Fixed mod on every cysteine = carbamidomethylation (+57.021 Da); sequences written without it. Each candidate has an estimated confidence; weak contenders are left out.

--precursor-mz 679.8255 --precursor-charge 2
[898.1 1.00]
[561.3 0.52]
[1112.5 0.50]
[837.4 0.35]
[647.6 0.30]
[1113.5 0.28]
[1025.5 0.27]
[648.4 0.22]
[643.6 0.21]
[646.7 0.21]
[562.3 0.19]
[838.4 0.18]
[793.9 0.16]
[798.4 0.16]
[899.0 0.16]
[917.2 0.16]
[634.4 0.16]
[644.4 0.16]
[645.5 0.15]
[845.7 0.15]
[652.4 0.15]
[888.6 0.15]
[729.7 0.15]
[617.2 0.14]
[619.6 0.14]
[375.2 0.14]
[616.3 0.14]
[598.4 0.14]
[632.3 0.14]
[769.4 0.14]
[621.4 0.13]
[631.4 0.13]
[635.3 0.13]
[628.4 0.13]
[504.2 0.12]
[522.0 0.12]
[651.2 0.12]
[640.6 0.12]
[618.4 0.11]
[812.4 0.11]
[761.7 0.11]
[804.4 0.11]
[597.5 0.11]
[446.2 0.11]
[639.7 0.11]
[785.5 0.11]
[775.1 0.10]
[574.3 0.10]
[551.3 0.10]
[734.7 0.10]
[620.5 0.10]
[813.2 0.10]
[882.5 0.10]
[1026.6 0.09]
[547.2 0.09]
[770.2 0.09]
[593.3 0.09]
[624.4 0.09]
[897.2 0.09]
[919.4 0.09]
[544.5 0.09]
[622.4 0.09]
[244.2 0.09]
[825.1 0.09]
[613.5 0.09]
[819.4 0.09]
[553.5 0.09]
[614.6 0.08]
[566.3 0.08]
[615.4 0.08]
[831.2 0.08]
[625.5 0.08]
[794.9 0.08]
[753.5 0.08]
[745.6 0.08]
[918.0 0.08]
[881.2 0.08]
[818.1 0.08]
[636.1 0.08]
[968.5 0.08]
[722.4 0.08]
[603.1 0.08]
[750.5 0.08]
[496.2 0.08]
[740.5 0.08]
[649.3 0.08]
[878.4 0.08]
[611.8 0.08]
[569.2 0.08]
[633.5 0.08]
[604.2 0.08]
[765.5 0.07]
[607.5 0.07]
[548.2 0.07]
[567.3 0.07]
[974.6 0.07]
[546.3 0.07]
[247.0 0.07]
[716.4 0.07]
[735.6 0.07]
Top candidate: M[Oxidation]VSGMYLGEISR - 98%
Calculated monoisotopic mass: 1357.6370 Da
Source protein: Phosphotransferase (TCDM_04644, V5BQ43)
Taxon: Trypanosoma cruzi
Stretches of unproven order: M1-V2, Y6-L7, G8-E9, I10-R12
Peak annotations:
247.0 b2
375.2 y3
504.2 y4 or b5-18
561.3 y5
562.3 y5 M+1
798.4 b7
819.4 y7-18
837.4 y7
838.4 y7 M+1
968.5 y8
1025.5 y9
1026.6 y9 M+1
1112.5 y10
1113.5 y10 M+1

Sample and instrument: Sampled organism(s): Trypanosoma cruzi Dm28c. Experimental condition: strain: Dm28c; genotype: wild type. Digest: trypsin. MS/MS acquired on LTQ Orbitrap XL ETD. Fragments were measured at unit resolution, so match them within 0.5 m/z.